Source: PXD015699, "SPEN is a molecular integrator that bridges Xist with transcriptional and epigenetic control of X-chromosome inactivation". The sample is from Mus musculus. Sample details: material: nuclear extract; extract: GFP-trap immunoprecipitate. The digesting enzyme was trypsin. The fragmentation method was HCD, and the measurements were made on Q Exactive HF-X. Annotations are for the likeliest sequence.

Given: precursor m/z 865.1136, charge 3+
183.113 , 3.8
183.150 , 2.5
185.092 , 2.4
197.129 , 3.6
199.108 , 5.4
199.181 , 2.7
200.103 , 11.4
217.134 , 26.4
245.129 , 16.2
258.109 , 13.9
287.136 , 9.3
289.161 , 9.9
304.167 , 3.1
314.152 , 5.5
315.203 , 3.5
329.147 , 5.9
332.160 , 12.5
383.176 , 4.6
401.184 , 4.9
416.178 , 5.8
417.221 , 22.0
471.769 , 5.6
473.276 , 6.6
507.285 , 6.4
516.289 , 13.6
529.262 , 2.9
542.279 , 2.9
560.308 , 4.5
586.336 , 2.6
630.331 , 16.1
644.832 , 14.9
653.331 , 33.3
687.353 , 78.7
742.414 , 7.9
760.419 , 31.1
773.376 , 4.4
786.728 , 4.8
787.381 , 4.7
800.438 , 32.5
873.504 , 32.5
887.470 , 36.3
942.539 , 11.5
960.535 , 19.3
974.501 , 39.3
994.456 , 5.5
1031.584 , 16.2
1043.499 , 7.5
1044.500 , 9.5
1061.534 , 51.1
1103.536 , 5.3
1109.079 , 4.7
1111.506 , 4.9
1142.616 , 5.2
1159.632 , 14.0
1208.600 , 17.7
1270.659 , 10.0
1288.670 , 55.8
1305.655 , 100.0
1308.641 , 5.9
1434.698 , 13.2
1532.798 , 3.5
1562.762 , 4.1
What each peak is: 289.161 = y2+ +NR, 417.221 = y3+ +Q, 516.289 = y4+ +V, 630.331 = y5+ +N, 687.353 = y6+ +G, 800.438 = y7+ +L, 887.470 = y8+ +S, 974.501 = y9+ +S, 1061.534 = y10+ +S, 1208.600 = y11+ +F, 1305.655 = y12+ +P, 653.331 = y12++, 1434.698 = y13+ +E, 1562.762 = y14+ +Q, 315.203 = b3+ +KSV, 473.276 = b5+ +SA, 560.308 = b6+ +S, 760.419 = b8+ +TV, 873.504 = b9+ +L, 960.535 = b10+ +S, 1159.632 = b12+ +AQ, 1288.670 = b13+ +E, 1532.798 = b15+ +PF, 1044.500 = y10-NH3+, 773.376 = y14-NH3++, 199.108 = b2-NH3+, 742.414 = b8-H2O+, 471.769 = b10-H2O++, 507.285 = b11-H2O++, 1142.616 = b12-NH3+, 1270.659 = b13-H2O+, 200.103 = internal-AQ, 217.134 = internal-PF-CO, 245.129 = internal-PF, 258.109 = internal-QE, 287.136 = internal-SAQ, 314.152 = internal-PFS-H2O, 329.147 = internal-AQE, 332.160 = internal-PFS, 416.178 = internal-SAQE
Peptide matches: {"KSVSASTVLSAQEPFSSSLGNVQNR": 0.99}
Modified residues: none | Elemental formula: C109H181N33O40 | Calculated mass: 2592.3144 Da | Matched intensity: 87% | Backbone bonds with an ion: 19 of 24 | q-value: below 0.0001 | Precursor neutral mass: 2592.319 Da | Order not shown by the fragments: K1-V3, S4-A5, T7-V8, N24-R25